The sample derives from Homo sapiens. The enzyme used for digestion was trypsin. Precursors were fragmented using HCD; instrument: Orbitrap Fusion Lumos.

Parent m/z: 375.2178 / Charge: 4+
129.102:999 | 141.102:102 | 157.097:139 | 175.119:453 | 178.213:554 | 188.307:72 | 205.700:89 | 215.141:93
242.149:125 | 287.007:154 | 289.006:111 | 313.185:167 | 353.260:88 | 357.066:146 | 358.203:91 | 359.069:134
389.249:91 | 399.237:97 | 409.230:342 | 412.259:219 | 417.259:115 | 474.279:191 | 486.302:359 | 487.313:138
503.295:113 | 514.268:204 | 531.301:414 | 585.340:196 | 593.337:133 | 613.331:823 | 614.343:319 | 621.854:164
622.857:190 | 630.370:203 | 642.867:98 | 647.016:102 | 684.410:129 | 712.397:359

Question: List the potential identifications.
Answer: GVVDRLEVVNK(gg)R [high]

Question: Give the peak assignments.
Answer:
- a2, 129.102
- y1, 175.119
- y3, 531.301
- y3-17, 514.268
- y4, 630.370
- int. VVN, 313.185
- y9^2, 621.854
- b2, 157.097
- y2, 417.259
- int. RLE, 399.237

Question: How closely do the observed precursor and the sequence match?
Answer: Calculated m/z 375.2179 implies an error of -0.2 ppm.